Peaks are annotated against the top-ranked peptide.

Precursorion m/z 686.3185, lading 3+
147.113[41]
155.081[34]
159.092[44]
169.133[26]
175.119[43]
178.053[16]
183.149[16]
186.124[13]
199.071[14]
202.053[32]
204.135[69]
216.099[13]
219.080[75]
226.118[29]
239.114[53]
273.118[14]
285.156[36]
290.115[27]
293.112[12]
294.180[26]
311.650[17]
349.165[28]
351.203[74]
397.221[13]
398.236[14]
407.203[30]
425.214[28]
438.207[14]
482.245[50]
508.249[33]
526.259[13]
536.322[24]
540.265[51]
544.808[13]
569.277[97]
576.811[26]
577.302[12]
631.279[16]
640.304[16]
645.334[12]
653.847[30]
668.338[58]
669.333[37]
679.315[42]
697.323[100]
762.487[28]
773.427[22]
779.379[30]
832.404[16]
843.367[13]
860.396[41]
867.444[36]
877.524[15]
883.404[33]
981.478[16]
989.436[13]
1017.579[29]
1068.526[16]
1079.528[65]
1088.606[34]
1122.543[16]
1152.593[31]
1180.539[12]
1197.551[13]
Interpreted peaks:
m/z 147.113: y1 +K
m/z 204.135: y2 +G
m/z 351.203: y3 +F
m/z 482.245: y4 +M
m/z 569.277: y5 +S
m/z 668.338: y6 +V
m/z 867.444: y8 +AQ
m/z 981.478: y9 +N
m/z 1068.526: y10 +S
m/z 1197.551: y11 +E
m/z 239.114: b2 +HT
m/z 425.214: b4 +SV
m/z 526.259: b5 +T
m/z 640.304: b6 +N
m/z 697.323: b7 +G
m/z 349.165: b7^2
m/z 860.396: b8 +Y
m/z 989.436: b9 +E
m/z 631.279: b12^2 +SNA
m/z 186.124: y2-H2O
m/z 779.379: y7-NH3
m/z 1180.539: y11-NH3
m/z 407.203: b4-H2O
m/z 508.249: b5-H2O
m/z 311.650: b6-H2O^2
m/z 679.315: b7-H2O
m/z 843.367: b8-NH3
m/z 397.221: a4
m/z 669.333: a7
m/z 216.099: int(TN)
m/z 219.080: int(SM)
m/z 273.118: int(TNG)
m/z 293.112: int(YE)
First choice: HTSVTNGYESNAQVSMFGK
Estimated probability: 0.99
PTMs: none; Molecular formula: C87H133N25O31S; Mass error: +0.8 ppm; Share of listed intensity explained: 58%; Backbone bonds with an ion: 16 of 18; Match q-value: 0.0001; From protein: VWFD domain-containing protein (DPMN_085264, A0A9D3YFR2); Protein's organism: Dreissena polymorpha; Measured neutral mass: 2055.934 Da; Stretches of unproven order: H1-T2, S3-V4

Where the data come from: Organism(s): Dreissena polymorpha. Digestion protease: trypsin. The instrument in this experiment was Q Exactive HF.